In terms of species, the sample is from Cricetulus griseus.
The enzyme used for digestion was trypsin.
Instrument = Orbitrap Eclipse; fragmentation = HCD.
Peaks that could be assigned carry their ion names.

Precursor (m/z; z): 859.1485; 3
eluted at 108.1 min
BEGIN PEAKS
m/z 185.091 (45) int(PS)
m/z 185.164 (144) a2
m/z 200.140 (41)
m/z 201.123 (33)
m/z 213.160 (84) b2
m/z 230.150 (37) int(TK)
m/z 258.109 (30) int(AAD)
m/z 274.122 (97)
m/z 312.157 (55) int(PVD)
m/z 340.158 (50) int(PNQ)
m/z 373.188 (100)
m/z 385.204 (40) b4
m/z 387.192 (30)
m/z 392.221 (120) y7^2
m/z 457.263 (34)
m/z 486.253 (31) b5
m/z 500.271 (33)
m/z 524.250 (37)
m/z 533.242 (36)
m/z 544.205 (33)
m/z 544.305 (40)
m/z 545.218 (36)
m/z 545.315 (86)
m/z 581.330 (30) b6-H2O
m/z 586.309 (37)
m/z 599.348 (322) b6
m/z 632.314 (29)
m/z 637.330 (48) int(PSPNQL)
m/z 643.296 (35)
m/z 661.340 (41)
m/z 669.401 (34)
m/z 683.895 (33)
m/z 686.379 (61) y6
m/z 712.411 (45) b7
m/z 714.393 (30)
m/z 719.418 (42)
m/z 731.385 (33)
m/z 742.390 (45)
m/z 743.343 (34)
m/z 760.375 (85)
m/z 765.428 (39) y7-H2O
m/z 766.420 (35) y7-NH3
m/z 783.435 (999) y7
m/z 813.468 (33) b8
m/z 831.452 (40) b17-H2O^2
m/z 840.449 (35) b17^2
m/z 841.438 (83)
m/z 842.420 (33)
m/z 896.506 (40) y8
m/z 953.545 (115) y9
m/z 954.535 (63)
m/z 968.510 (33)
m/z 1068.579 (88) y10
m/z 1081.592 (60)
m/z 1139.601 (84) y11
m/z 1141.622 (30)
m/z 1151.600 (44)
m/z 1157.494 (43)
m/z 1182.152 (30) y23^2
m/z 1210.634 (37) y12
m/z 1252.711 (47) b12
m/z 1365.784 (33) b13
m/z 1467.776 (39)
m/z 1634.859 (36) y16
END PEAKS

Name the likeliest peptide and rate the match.
1. VLGDTLLTKPVDIAADGLPSPNQLK [almost certain, 99%]